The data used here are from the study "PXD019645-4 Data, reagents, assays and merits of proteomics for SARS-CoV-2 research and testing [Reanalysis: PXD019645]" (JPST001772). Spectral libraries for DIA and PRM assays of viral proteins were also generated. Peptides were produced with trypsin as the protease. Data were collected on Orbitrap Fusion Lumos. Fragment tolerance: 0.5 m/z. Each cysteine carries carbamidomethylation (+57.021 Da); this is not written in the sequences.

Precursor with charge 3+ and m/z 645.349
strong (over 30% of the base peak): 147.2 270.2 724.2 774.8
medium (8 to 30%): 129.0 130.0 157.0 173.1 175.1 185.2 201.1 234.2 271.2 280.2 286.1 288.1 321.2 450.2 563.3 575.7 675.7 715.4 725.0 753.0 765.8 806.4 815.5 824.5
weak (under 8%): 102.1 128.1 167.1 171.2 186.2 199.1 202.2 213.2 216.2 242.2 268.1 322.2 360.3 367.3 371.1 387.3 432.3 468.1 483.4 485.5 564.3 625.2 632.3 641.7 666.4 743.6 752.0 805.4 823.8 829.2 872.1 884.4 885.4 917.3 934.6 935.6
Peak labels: y13++ = 724.2; y14++ = 774.8; b3-H2O = 270.2; y1 = 147.2; y12++ = 675.7; b3 = 288.1; y1-H2O = 129.0; y3 = 321.2; b2 = 175.1; y4 = 450.2; y5 = 563.3; y13-NH3++ or y13-H2O++ = 715.4; y10++ = 575.7; y2 = 234.2; b2-H2O = 157.0; y2-H2O = 216.2; y7 = 805.4; y5 iso1 = 564.3; y8 = 934.6; b4 = 387.3; y4-H2O = 432.3
Peptide call: SSLVTPSISKEEILESSK [confident, 99%]
Modifications: none | Elemental formula: C83H144N20O32 | Bond coverage: 13 of 17 | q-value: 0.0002 | Observed mass: 1933.025 Da | Residues whose order the peaks leave open: S7-I8, S9-K10, E12-I13